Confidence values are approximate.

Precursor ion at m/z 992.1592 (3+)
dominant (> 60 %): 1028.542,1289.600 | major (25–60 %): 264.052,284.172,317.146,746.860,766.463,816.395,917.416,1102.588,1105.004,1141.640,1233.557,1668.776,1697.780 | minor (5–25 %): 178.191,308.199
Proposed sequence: RC[Carbamidomethyl]GPGLFEVGSEPFYHLFDGQALLHK [60%]
Observed mass: 2973.456 Da
Matched peaks:
284.17,y2
766.46,y7
1028.54,y9
1141.64,y10
917.42,b8
1289.60,b12
1105.00,b19++

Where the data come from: The specimen is from Homo sapiens. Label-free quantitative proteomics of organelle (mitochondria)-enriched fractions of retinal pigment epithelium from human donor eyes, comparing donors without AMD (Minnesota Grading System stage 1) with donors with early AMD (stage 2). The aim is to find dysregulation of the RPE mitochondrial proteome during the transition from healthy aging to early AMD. Sample conditions: material: retinal pigment epithelium, organelle-enriched fraction; clinical group: early AMD (Minnesota Grading System stage 2). Peptides were produced with trypsin as the protease. Spectra were acquired on Orbitrap Fusion Lumos.